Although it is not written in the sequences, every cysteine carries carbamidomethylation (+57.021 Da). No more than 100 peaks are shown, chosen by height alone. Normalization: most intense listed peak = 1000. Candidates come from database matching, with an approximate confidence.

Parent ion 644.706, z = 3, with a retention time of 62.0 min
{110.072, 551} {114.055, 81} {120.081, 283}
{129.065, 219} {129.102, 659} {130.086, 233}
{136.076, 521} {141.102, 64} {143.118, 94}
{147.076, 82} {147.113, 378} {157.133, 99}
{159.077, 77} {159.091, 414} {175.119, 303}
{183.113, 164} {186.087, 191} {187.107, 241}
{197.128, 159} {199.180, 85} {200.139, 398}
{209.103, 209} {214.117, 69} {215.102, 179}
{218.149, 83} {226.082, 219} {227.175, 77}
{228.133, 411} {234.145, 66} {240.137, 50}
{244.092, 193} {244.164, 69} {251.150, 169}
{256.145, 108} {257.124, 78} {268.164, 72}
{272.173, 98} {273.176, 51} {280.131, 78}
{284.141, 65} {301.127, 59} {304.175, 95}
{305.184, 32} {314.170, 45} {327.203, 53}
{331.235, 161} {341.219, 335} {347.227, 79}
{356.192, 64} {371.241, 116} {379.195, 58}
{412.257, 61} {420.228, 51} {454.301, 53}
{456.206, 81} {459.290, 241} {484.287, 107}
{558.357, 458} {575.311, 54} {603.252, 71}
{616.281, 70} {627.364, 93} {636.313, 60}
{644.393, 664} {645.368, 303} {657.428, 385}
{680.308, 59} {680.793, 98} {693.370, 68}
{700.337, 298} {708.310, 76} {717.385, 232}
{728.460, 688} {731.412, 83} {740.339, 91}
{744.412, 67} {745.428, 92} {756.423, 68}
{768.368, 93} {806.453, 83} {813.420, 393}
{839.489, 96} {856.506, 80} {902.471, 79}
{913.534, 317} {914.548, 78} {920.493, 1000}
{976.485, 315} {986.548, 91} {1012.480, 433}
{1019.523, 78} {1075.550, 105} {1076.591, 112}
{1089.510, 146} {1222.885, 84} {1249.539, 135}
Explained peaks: y1 = 147.11 | y2 = 218.15 | y3 = 331.24 | y4 = 459.29 | y5 = 558.36 | y6 = 657.43 | y7 = 728.46 | y8 = 856.51 | y9 = 913.53 | b2 = 228.13 | b3 = 341.22 | b4 = 454.30 | b8 = 806.45 | b10 = 920.49 | b12 = 1076.59 | y1-H2O = 129.10 | y1-NH3 = 130.09 | y8-NH3 = 839.49 | b7-H2O = 731.41 | b10-H2O = 902.47 | a2 = 200.14 | int. AGG = 186.09 | int. GGV = 214.12 | int. GQA = 257.12 | int. VVQ = 327.20 | int. VGQA = 356.19 | int. VQLA = 412.26 | immonium H = 110.07
ID: NLLLHSAGGGVGQAVVQLAK
Conf.: 0.99
PTMs: none; Formula: C85H146N26O25; Theoretical neutral mass: 1931.0952 Da; Cleavages seen: 14 of 19; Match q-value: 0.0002; Neutral mass: 1931.096 Da; Order taken from the database: N1-L2, H5-G8

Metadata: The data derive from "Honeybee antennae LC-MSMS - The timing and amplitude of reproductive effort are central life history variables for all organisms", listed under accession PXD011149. Sample organism: Apis mellifera. Nurse bee antennae homogenized in liquid nitrogen, urea/thiourea/CHAPS lysis, trypsin digestion, high pH reversed-phase fractionation into 7 fractions; nano-LC-MS/MS on Q Exactive HF with EASY-nLC 1200; label-free quantification in PEAKS. Digestion: trypsin.